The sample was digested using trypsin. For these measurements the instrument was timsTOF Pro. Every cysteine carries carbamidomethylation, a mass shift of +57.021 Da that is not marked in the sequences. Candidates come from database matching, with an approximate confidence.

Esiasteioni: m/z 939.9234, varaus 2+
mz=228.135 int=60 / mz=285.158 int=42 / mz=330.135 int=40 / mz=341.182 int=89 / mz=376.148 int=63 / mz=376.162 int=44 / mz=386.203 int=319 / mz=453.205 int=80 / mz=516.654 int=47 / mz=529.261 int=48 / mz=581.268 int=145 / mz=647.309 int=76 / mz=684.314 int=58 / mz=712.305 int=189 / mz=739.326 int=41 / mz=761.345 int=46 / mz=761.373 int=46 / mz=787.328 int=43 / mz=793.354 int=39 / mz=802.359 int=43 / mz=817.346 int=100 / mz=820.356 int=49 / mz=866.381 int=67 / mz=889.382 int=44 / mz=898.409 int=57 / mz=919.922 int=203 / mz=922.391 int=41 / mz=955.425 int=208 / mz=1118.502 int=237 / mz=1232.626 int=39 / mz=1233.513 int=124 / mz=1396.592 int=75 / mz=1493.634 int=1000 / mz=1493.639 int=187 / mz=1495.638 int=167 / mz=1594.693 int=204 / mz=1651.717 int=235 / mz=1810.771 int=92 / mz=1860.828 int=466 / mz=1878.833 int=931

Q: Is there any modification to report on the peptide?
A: No.

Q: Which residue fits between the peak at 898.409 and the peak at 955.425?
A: The distance between the peaks is 57.016, which fits the residue mass of glycine (G), 57.021.

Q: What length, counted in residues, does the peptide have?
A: 16 residues.

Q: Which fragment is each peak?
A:
228.135  b2+
285.158  b3+
376.148  internal PYD
386.203  b4+
453.205  y3+
581.268  y4+
712.305  y5+
761.345  b7+
793.354  y6-H2O+
817.346  y14-H2O++
898.409  y7+
955.425  y8+
1118.502  y9+
1233.513  y10+
1396.592  y11+
1493.634  y12+
1594.693  y13+
1651.717  y14+
1878.833  precursor+

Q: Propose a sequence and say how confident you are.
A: NLGTPYDYGSVMQYDR (firm)